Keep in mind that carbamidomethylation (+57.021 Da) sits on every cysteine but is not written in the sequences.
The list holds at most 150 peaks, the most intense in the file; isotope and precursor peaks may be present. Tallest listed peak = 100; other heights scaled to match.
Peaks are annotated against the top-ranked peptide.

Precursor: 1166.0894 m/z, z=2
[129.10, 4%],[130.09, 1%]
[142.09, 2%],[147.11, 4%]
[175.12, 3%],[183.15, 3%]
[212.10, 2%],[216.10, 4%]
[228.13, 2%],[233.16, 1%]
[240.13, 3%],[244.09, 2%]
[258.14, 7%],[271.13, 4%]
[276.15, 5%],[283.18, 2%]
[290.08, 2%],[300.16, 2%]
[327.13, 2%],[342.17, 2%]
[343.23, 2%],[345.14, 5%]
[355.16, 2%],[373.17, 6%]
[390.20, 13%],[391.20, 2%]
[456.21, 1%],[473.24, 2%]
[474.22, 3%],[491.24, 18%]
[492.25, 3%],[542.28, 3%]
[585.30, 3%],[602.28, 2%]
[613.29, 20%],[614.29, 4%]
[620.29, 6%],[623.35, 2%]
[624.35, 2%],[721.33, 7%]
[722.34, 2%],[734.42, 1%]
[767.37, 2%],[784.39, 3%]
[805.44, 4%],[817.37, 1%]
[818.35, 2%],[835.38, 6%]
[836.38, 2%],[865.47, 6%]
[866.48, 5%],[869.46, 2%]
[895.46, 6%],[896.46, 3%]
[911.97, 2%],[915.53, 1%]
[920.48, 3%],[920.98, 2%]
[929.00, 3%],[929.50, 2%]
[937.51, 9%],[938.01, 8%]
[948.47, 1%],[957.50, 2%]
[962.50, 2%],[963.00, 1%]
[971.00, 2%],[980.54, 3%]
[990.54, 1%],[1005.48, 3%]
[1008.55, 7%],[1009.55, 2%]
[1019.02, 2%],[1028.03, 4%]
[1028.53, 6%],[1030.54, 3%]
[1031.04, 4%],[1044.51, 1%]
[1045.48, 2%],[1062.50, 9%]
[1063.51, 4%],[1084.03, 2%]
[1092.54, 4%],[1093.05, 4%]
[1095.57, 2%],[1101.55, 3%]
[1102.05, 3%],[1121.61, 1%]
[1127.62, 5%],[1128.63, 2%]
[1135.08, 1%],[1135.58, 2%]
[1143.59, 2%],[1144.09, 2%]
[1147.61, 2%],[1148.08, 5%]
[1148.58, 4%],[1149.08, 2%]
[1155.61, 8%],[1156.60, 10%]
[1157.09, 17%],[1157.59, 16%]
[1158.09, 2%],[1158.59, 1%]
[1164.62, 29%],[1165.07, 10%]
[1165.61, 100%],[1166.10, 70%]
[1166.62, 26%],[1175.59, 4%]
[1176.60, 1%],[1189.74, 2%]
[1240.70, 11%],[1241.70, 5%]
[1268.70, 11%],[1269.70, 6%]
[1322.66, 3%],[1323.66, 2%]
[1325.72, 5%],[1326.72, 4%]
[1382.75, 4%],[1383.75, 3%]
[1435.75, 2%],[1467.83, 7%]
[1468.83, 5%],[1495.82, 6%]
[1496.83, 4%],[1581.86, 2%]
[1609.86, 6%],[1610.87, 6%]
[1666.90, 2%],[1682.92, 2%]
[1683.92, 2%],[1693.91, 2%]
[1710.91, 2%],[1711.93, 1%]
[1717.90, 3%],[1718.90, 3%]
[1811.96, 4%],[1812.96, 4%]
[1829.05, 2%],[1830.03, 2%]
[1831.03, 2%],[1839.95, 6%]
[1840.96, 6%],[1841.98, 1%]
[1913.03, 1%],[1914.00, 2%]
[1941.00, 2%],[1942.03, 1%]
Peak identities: y(1) +K = 147.11; y(2) +E = 276.15; y(3) +N = 390.20; y(4) +T = 491.24; y(5) +E = 620.29; y(6) +T = 721.33; y(7) +N = 835.38; y(8) +L = 948.47; y(9) +G = 1005.48; y(10) +G = 1062.50; y(11) +I = 1175.59; y(12) +F = 1322.66; y(13) +L = 1435.75; y(16) +PGK = 1717.90; y(17)++ +R = 937.51; y(19)++ +AD = 1030.54; b(10) = 1156.60; b(19)++ = 1028.53; y(1)-H2O = 129.10; y(1)-NH3 = 130.09; y(2)-H2O = 258.14; y(3)-NH3 = 373.17; y(4)-H2O = 473.24; y(4)-NH3 = 474.22; y(5)-H2O = 602.28; y(7)-H2O = 817.37; y(7)-NH3 = 818.35; y(10)-NH3 = 1045.48; y(17)-NH3++ = 929.00; b(16)-H2O = 1693.91; b(17)-H2O++ = 911.97; b(18)-H2O++ = 962.50; b(20)-H2O++ = 1084.03; precursor-H2O++ = 1157.09; precursor++ = 1166.10; internal NT = 216.10; internal LN = 228.13; internal NE = 244.09; internal PGK = 283.18; internal NTE-H2O = 327.13; internal NTE = 345.14; y(3) M+1 = 391.20; y(4) M+1 = 492.25; y(6) M+1 = 722.34; y(7) M+1 = 836.38; y(17)-NH3++ M+1 = 929.50; y(17)++ M+1 = 938.01; b(18)-H2O++ M+1 = 963.00; y(19)++ M+1 = 1031.04; y(10) M+1 = 1063.51; precursor-H2O++ M+1 = 1157.59; precursor-H2O++ M+2 = 1158.09; precursor-H2O++ M+3 = 1158.59; y(11) M+1 = 1176.60; y(12) M+1 = 1323.66; y(16) M+1 = 1718.90
Plausible peptides: {"[Carbamyl]-VEADRPGKLFIGGLNTETNEK": 0.90}
Mods: carbamylation on the N-terminus; Calculated mass: 2330.1866 Da; Error: -9.6 ppm; Cleavages seen: 16 of 20

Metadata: Species: Homo sapiens. Recorded for this sample: clinical group: histologically normal; time: fetal; material: heart; extract: basic reversed-phase peptide fractionation; method: basic reversed-phase fractionation, LTQ Orbitrap Elite; fraction: 07. The proteins underwent trypsin digestion. Fragmentation: HCD.